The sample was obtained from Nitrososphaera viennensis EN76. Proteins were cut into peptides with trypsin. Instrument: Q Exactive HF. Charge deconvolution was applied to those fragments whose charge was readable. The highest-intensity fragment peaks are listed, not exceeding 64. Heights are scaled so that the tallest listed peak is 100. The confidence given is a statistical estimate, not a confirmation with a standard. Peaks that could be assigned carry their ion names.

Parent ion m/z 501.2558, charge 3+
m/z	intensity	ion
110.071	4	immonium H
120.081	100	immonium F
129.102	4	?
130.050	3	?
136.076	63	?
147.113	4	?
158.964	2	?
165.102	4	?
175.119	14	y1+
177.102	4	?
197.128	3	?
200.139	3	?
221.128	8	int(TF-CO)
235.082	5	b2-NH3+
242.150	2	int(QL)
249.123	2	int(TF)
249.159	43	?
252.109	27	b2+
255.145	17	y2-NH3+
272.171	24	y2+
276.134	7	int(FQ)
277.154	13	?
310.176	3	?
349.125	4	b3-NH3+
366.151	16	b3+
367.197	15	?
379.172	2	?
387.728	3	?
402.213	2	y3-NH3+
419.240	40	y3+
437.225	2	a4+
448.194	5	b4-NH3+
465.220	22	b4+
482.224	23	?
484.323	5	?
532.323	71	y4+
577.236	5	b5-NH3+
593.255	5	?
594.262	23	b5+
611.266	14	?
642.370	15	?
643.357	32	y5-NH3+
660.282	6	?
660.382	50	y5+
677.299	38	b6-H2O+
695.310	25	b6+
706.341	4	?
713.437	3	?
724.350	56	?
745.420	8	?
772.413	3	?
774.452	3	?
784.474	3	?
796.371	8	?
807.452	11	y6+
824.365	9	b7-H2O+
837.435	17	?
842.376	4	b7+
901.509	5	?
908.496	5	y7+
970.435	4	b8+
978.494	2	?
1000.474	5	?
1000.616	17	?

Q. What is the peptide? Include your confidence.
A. NHNVETFQLFPR
Assignment confidence: firm, 99%